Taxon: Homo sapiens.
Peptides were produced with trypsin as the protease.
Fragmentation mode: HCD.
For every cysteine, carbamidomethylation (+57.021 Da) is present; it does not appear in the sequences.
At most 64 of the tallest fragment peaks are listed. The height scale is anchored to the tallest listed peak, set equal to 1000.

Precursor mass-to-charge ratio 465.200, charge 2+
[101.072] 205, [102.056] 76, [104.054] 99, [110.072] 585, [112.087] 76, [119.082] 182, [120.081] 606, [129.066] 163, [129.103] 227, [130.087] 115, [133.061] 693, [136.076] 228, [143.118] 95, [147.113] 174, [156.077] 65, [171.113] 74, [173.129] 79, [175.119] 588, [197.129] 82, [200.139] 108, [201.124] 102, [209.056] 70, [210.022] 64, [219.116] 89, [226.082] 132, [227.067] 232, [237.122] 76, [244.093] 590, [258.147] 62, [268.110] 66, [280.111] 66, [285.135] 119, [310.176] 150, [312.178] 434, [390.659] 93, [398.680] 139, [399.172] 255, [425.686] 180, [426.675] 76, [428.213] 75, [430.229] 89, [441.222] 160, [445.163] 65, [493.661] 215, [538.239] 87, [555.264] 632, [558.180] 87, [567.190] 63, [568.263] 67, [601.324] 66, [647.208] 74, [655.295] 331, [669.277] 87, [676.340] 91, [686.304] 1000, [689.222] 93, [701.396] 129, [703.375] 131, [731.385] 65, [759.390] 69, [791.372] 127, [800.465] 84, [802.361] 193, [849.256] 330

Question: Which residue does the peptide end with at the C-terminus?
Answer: That is arginine (R).

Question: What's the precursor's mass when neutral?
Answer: 928.385 Da = 2 × (m/z − 1.00728).

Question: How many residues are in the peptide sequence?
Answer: The peptide is 7 residues long.

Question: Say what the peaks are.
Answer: 686.304 (y5); 555.264 (y4); 244.093 (b2); 175.119 (y1); 110.072 (imm H); 312.178 (y2); 399.172 (y6-17(2+)); 227.067 (b2-17); 101.072 (imm Q); 441.222 (y3); 398.680 (y6-18(2+)); 226.082 (b2-18); 104.054 (imm M); 538.239 (y4-17); 669.277 (y5-17); 102.056 (imm E); 112.087 (imm R-17)

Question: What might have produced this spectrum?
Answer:
  DQMNEHR [very strong]